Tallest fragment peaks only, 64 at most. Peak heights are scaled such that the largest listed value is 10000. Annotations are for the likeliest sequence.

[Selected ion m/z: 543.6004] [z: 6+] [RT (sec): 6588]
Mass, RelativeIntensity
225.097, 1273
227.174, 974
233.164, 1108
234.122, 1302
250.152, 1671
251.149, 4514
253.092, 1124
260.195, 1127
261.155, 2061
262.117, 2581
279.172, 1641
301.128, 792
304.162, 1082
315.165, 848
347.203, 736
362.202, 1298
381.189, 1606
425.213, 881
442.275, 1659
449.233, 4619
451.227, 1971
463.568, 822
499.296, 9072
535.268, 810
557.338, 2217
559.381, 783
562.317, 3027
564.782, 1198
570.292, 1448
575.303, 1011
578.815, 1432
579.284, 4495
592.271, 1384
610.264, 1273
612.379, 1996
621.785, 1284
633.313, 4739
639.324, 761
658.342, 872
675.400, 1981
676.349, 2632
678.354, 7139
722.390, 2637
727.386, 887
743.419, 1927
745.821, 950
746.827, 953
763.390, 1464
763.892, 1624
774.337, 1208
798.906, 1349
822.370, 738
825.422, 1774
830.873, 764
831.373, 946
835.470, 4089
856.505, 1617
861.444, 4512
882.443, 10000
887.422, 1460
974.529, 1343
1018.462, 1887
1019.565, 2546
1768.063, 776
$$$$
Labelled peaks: 261.155 y3 +GGK; 362.202 y4 +T; 449.233 y5 +S; 562.317 y6 +I; 675.400 y7 +L; 564.782 y11(2+); 633.313 y12(2+) +H; 763.390 y14(2+) +FL; 798.906 y15(2+) +A; 830.873 b16(2+); 763.892 y14(2+)+i; 831.373 b16(2+)+i
Interpretation: APSHEYGGHSSHVTNVAFLHDNSHLISTGGK - 90%
Mods: none | Chemical formula: C141H210N44O46 | Error: +4.3 ppm | Bond coverage: 9 of 30 | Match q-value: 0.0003 | Protein match: EMAP like 2 (EML2, A0A671WED7) | Protein positions: 759-789 | Species: Sparus aurata | Residues whose order the peaks leave open: A1-V16, F18-L19, D21-H24, G29-K31
Another precursor seems to contribute: DASSIHYLMLPQVR (3+), giving 499.296 y4; 612.379 y5; 743.419 y6; 774.337 b7; 856.505 y7; 887.422 b8; 1018.462 b9; 1019.565 y8

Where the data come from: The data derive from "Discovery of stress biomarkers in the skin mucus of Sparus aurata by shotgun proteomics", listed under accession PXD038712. Species: Sparus aurata. Recorded for this sample: material: skin mucus; treatment: repeated net-handling. enzyme=trypsin. Spectra from Q Exactive.